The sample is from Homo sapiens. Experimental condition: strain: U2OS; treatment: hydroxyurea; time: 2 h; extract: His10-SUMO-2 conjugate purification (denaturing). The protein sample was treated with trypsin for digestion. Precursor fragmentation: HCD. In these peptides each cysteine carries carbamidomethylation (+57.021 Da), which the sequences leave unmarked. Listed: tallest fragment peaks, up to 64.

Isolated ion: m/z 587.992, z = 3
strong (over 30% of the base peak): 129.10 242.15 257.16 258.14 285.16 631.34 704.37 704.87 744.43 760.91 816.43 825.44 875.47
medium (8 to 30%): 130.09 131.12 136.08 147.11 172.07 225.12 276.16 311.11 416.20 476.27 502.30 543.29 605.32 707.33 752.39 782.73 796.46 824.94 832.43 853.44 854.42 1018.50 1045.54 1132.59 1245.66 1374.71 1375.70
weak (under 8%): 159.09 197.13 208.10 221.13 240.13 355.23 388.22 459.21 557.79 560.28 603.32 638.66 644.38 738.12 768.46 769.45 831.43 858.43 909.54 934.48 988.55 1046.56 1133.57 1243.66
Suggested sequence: LQLPRGMITFESIEK 0.99
Modified residues: none | Elemental formula: C79H132N20O23S | Bond coverage: 10 of 14 | Protein match: Plasminogen receptor (KT) (PLGRKT, Q9HBL7) | Protein positions: 121-135
Peak identities: 129.10 [y1-H2O], 130.09 [y1-NH3], 147.11 [y1], 225.12 [b2-NH3], 242.15 [b2], 258.14 [y2-H2O], 276.16 [y2], 355.23 [b3], 459.21 [internal ESIE], 476.27 [y4], 605.32 [y5], 704.37 [y12²⁺], 704.87 [y12²⁺ isotope], 752.39 [y6], 760.91 [y13²⁺], 768.46 [a7], 796.46 [b7], 816.43 [y14-NH3²⁺], 824.94 [y14²⁺], 825.44 [y14²⁺ isotope], 853.44 [y7], 909.54 [b8]